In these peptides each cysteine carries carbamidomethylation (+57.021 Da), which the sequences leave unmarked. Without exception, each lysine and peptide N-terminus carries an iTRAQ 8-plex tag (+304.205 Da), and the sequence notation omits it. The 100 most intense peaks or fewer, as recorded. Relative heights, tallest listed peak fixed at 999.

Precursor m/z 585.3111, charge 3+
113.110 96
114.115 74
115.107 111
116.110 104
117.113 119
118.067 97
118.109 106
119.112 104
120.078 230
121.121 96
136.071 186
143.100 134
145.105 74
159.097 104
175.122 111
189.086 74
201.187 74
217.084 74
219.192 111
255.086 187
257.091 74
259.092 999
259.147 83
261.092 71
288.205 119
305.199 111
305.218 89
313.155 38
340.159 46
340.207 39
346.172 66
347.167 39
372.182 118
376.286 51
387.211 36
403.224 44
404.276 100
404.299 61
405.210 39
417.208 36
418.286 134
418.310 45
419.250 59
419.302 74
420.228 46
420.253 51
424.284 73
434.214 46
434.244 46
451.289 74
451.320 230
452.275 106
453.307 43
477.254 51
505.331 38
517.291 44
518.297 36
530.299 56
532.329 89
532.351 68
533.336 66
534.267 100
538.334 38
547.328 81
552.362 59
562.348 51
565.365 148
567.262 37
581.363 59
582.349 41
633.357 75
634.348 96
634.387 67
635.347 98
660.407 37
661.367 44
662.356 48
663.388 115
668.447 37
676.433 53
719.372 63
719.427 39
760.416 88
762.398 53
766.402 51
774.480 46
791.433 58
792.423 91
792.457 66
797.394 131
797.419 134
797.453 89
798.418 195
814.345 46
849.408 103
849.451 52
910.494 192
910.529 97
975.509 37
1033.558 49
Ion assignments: tag reporter 113.110; tag reporter 114.115; tag reporter 115.107; tag reporter 116.110; tag reporter 117.113; tag reporter 118.109; tag reporter 119.112; tag reporter 121.121; y1 175.122; y2 288.205; a1 376.286; y3 403.224; b1 404.276; b2 532.329; b2+i 533.336; y4 534.267; b3 663.388; b4 792.423; y7 849.408; b6-17 975.509
Peptide: VQMEISEVMDIR - very likely
Elemental formula: C67[13C]7H128N19[15N]O24S2; Precursor error: +3.3 ppm

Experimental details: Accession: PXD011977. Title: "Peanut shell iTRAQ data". Taxon: Arachis hypogaea. The sample: run type: fraction series; material: shell; extract: high-pH reversed-phase peptide fraction; itraq channels: mixed treatment conditions. The proteins had been digested by trypsin. What were the spectra measured on? TripleTOF 5600.